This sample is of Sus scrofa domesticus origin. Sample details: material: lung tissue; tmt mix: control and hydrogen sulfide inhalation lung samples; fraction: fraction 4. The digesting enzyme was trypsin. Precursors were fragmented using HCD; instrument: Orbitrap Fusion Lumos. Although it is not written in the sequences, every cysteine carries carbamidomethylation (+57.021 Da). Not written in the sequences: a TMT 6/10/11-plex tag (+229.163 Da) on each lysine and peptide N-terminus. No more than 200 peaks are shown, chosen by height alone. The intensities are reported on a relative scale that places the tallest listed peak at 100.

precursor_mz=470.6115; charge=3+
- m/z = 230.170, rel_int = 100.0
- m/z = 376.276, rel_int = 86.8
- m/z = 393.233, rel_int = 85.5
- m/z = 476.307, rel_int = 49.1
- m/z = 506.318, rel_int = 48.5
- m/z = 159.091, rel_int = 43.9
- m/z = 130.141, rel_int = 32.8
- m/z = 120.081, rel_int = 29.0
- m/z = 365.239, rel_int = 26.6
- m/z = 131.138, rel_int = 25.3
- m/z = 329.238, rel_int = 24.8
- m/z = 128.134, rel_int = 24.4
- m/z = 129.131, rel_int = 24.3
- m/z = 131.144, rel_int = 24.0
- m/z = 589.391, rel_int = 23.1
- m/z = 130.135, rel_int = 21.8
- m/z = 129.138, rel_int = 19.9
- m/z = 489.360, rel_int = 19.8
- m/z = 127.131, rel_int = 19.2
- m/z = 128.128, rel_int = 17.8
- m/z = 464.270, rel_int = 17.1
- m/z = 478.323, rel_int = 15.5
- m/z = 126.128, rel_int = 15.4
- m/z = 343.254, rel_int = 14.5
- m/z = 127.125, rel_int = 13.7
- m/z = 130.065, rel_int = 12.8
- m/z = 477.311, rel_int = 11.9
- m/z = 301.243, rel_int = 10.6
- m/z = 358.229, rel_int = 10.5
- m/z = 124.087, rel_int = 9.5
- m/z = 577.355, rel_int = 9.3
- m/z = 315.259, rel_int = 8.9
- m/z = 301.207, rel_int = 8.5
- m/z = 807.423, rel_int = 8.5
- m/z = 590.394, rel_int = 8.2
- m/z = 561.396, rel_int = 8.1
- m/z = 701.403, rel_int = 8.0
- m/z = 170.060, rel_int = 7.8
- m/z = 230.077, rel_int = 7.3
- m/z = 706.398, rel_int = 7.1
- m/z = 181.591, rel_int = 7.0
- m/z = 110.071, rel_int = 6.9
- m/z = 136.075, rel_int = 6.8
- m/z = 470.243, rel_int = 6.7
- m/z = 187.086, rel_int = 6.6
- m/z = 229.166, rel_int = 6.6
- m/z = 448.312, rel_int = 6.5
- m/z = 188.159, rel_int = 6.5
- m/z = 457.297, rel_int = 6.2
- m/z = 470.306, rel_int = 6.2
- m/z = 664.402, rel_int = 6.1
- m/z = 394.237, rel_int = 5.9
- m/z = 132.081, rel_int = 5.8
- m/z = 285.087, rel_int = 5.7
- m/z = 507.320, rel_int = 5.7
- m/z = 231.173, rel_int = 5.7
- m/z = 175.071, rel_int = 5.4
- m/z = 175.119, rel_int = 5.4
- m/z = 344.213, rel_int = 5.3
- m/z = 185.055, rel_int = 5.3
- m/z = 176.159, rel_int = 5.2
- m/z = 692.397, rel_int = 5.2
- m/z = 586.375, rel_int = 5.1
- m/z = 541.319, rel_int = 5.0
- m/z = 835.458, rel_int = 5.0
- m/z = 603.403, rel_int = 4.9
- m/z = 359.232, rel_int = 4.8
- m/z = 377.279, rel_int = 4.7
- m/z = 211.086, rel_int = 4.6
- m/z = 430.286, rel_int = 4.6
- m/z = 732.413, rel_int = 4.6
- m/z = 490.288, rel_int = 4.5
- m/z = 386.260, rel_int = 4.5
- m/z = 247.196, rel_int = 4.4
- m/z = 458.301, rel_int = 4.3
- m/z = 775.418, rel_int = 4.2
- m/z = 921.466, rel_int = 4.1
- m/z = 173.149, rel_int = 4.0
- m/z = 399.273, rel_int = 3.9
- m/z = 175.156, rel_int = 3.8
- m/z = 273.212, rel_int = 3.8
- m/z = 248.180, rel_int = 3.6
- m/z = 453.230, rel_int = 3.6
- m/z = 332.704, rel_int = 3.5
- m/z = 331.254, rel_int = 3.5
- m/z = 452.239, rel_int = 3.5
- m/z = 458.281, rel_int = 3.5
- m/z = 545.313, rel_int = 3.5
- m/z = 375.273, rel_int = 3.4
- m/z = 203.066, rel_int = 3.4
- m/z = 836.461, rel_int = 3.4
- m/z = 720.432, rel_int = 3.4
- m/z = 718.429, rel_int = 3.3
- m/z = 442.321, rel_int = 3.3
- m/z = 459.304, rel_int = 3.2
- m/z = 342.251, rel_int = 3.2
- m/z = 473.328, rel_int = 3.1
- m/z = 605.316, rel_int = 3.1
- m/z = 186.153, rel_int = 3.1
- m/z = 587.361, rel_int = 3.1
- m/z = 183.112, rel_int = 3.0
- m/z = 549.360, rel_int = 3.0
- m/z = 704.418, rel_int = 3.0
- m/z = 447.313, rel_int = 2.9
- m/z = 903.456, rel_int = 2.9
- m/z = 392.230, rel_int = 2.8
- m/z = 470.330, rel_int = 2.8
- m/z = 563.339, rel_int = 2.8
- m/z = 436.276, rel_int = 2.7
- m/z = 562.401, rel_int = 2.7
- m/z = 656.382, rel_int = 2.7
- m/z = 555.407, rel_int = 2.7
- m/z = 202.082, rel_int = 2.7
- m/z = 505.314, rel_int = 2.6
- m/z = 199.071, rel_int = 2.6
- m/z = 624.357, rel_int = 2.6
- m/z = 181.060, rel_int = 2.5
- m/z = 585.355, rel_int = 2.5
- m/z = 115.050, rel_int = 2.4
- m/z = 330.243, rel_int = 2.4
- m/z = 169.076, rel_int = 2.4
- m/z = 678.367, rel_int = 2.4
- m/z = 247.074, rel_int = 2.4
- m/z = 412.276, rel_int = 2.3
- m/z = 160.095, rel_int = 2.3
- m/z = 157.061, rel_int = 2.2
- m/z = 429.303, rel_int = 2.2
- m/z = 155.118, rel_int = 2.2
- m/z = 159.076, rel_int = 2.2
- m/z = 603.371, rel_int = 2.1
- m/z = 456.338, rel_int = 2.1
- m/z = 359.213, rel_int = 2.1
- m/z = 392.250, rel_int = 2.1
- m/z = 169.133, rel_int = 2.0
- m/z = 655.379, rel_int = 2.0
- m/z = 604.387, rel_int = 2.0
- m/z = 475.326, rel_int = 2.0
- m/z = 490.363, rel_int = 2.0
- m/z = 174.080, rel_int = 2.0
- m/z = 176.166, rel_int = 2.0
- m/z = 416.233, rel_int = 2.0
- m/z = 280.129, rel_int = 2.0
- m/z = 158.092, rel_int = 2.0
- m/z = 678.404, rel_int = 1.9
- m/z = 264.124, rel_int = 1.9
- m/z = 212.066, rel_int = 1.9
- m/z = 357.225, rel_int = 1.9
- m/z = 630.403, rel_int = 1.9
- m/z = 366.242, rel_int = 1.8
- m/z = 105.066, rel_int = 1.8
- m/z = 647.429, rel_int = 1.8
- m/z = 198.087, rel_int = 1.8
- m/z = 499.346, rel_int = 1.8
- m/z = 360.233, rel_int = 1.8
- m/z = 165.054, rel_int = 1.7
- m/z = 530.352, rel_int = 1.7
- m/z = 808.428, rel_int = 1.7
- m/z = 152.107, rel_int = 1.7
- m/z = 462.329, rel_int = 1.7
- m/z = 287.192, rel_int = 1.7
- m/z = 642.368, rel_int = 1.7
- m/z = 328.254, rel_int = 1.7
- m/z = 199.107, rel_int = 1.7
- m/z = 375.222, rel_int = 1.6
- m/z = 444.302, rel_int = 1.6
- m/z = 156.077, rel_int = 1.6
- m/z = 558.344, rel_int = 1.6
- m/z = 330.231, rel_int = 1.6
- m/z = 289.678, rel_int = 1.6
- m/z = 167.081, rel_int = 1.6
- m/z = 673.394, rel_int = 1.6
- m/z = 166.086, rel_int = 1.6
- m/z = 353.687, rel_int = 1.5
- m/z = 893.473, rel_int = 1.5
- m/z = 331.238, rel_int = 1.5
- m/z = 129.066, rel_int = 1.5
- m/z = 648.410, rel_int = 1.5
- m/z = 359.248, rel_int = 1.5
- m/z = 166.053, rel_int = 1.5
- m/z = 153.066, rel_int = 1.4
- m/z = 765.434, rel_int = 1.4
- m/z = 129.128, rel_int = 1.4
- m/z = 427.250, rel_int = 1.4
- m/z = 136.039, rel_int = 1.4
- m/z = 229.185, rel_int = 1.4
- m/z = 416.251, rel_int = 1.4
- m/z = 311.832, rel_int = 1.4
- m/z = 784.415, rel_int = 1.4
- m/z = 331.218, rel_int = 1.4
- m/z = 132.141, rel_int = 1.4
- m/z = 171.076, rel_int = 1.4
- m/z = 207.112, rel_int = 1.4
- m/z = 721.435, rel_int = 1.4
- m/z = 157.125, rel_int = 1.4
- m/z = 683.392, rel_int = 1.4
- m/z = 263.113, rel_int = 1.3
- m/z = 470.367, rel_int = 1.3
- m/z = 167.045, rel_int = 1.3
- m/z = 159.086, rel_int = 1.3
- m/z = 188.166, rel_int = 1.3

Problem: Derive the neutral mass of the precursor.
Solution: M = (m/z − 1.00728) × 3 = 1408.813 Da.

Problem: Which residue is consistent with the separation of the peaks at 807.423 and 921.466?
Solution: The residue matching the gap of 114.043 is asparagine (N), residue mass 114.043.

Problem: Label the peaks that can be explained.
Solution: 126.128 tag reporter, 127.125 tag reporter, 127.131 tag reporter, 128.128 tag reporter, 128.134 tag reporter, 129.128 tag reporter, 129.131 tag reporter, 129.138 tag reporter, 130.135 tag reporter, 130.141 tag reporter, 131.138 tag reporter, 131.144 tag reporter, 132.141 tag reporter isotope, 136.075 Imm-Y, 159.091 Imm-W, 160.095 Imm-W isotope, 230.170 tag ion, 231.173 tag ion isotope, 359.248 y1-NH3, 365.239 a1, 366.242 a1 isotope, 376.276 y1, 377.279 y1 isotope, 393.233 b1, 394.237 b1 isotope, 478.323 a2, 489.360 y2, 490.363 y2 isotope, 506.318 b2, 507.320 b2 isotope, 586.375 y3-NH3, 603.403 y3, 664.402 a3, 692.397 b3, 701.403 y4-NH3, 718.429 y4, 807.423 b4, 808.428 b4 isotope, 893.473 a5, 903.456 b5-H2O, 921.466 b5

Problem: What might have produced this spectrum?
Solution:
1) YLWDNIK 99%

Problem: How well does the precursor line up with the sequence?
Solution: m/z (calc) = 470.6113; error = +0.5 ppm.